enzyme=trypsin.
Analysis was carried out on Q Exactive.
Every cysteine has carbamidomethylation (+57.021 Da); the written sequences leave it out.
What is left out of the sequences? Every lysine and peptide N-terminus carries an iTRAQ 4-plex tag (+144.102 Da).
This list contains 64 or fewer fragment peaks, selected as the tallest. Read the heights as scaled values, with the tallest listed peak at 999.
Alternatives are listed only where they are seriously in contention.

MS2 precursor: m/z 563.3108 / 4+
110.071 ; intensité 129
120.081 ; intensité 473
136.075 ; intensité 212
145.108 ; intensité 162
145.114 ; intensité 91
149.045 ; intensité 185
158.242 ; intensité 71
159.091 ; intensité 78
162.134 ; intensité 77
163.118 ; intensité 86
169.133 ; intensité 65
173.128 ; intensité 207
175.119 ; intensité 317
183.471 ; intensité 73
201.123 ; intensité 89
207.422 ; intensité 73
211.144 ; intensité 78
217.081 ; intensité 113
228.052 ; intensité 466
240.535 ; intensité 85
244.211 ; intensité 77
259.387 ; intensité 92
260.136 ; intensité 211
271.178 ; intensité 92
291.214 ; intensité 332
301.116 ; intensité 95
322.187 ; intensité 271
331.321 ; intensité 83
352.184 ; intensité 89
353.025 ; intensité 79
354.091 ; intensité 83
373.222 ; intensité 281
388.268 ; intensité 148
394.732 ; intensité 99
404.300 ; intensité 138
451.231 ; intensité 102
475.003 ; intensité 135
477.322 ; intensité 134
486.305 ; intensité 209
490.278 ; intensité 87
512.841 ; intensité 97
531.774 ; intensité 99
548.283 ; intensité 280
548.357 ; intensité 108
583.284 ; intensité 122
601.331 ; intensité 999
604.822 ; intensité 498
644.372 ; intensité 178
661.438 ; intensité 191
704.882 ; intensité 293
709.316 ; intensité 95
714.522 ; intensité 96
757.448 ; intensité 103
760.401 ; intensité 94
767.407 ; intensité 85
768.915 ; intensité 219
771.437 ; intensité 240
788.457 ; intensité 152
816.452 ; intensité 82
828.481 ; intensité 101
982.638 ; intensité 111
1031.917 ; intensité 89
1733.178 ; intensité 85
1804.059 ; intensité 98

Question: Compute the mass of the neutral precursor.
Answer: (m/z − 1.00728) × 4 = 2249.214 Da.

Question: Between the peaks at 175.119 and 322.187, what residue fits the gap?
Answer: gap=147.068; residue=phenylalanine (F); residue mass=147.068

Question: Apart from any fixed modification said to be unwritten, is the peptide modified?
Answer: No, none.

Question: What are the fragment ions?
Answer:
| m/z | ion |
|---|---|
| 120.08 | immonium F |
| 145.11 | whole tag |
| 173.13 | SI-CO internal |
| 175.12 | y1+ |
| 201.12 | SI internal |
| 260.14 | b1+ |
| 322.19 | y2+ |
| 373.22 | b2+ |
| 451.23 | y3+ |
| 486.31 | b3+ |
| 548.28 | y7++ |
| 601.33 | b4+ |
| 604.82 | y8++ |
| 704.88 | y10++ |
| 709.32 | y5+ |
| 760.40 | y12-NH3++ |
| 768.92 | y12++ |
| 771.44 | b6+ |
| 816.45 | y13-H2O++ |

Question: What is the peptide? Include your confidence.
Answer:
1. DILDIGASILNKEEEFR (99%)

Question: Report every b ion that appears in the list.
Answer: b1, b2, b3, b4 and b6.

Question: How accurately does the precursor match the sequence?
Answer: Since the calculated m/z is 563.3110, the error works out to -0.3 ppm.

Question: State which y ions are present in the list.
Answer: y1, y2, y3, y5, y7, y8, y10 and y12.